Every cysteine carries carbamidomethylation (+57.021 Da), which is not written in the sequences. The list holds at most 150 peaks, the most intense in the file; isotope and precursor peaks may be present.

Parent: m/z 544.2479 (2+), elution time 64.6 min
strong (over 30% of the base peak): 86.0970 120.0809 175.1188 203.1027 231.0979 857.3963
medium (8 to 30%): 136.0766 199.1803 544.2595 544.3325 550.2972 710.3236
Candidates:
#1 TEFCFLDR (near certain, 99%)
Elemental formula: C48H70N12O15S | Matched intensity: 86% | Cleavages seen: 4 of 7 | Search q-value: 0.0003 | Measured neutral mass: 1086.481 Da | Order taken from the database: T1-E2, F5-D7
Fragment matches: 175.1188 = y1, 550.2972 = y4, 710.3236 = y5, 857.3963 = y6, 231.0979 = b2, 203.1027 = a2, 86.0970 = immonium L/I, 120.0809 = immonium F

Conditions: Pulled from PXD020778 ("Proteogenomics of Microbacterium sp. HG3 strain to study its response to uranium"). Sample organism: Microbacterium sp. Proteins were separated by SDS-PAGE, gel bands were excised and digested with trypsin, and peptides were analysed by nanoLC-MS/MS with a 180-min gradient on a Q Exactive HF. Experimental condition: strain: HG3. The peptides come from proteins digested with trypsin. The spectra were recorded on Q Exactive HF.